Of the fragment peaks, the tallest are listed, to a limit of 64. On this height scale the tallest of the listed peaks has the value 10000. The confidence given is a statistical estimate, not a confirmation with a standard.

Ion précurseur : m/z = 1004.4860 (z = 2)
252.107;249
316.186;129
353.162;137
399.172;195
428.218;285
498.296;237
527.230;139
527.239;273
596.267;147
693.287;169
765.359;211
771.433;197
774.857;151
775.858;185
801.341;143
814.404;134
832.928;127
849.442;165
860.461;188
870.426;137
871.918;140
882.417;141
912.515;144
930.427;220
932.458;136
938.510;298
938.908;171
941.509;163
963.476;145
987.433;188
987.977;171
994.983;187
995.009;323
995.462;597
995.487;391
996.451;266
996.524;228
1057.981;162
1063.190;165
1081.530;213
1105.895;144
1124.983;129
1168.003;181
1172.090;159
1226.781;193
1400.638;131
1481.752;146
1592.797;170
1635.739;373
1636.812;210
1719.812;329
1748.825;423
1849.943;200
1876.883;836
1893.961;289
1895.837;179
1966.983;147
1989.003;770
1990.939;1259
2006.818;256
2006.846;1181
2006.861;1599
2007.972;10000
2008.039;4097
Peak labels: 252.107 (b(2)); 527.239 (b(4)); 774.857 (b(12)++); 870.426 (y(14)-NH3++); 930.427 (b(15)-NH3++); 995.487 (precursor-H2O++); 1481.752 (y(12)); 1635.739 (b(13)); 1748.825 (b(14)); 1876.883 (b(15)); 2007.972 (precursor)
Best match: NHFQFLNDRDNFSIQL
P(correct): 90%
Modified residues: none | Chemical formula: C90H130N26O27 | Error: -1.2 ppm | Share of listed intensity explained: 42% | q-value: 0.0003 | Precursor neutral mass: 2006.957 Da | Order not fixed by the main ion series: N1-H2, F3-Q4, F5-F12

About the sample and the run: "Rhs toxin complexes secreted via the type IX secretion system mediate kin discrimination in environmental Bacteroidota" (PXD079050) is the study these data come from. The analysed material came from Chryseobacterium nematophagum. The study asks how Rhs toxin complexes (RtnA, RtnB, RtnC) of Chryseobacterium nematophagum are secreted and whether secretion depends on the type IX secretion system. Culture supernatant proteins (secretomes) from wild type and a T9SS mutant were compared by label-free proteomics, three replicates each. Experimental condition: material: culture supernatant (secreted proteins); time: overnight culture; extract: TCA precipitation. Proteins were subjected to digestion with trypsin. These spectra were measured on timsTOF HT.